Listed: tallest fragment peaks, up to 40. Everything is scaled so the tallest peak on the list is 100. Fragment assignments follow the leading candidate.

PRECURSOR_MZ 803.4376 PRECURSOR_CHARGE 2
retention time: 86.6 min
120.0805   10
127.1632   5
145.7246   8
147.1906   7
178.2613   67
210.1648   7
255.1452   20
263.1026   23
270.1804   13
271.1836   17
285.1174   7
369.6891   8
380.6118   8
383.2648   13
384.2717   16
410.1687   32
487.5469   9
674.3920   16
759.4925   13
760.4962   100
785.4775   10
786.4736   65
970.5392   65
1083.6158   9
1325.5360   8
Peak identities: y6 (674.3920) | y9 +PAQ (970.5392) | y10 +L (1083.6158) | b2 +DF (263.1026) | b3 +F (410.1687) | F immonium (120.0805)
Top candidate: DFFLLPAQPMISVK
Confidence: very likely
Formula: C77H120N16O19S
Theoretical neutral mass: 1604.8636 Da
Precursor error: -1.9 ppm
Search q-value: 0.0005
Protein: Kynurenine 3-monooxygenase (Kmo, Q91WN4)
Position in protein: 276-289
Species: Mus musculus
Precursor neutral mass: 1604.861 Da
Residues whose order the peaks leave open: D1-F2, P6-Q8, P9-K14

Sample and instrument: Source species: Mus musculus. Sample conditions: material: liver; time: adult; extract: 80S ribosome (monosome) proteins. The proteins underwent trypsin digestion. Spectra were recorded on Orbitrap Fusion Lumos using HCD fragmentation.